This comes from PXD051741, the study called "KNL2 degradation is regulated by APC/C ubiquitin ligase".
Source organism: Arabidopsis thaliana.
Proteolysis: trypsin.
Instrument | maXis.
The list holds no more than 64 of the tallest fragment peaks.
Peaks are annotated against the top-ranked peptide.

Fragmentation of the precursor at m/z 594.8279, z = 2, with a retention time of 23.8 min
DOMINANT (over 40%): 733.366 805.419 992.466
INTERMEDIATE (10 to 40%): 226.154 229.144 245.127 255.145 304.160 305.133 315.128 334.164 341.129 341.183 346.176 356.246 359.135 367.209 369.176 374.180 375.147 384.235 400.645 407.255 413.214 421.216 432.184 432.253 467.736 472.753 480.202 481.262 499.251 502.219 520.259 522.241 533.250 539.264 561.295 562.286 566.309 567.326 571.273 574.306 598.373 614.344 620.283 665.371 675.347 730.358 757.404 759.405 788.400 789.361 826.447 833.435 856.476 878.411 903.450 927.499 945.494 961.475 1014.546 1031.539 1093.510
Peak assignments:
y4: 432.253
y5: 561.295
y7: 805.419
y8++: 481.262
b3: 384.235
b6: 757.404
b7: 856.476
b8: 927.499
b9: 1014.546
y2-NH3: 245.127
y6-NH3++: 346.176
y7-NH3: 788.400
y8-NH3++: 472.753
b3-NH3: 367.209
b9-NH3++: 499.251
a3: 356.246
Hits:
* LNRPFEVASR: 0.99
Elemental formula: C52H85N17O15
Intensity explained: 31%
Bond coverage: 7 of 9
Neutral mass: 1187.641 Da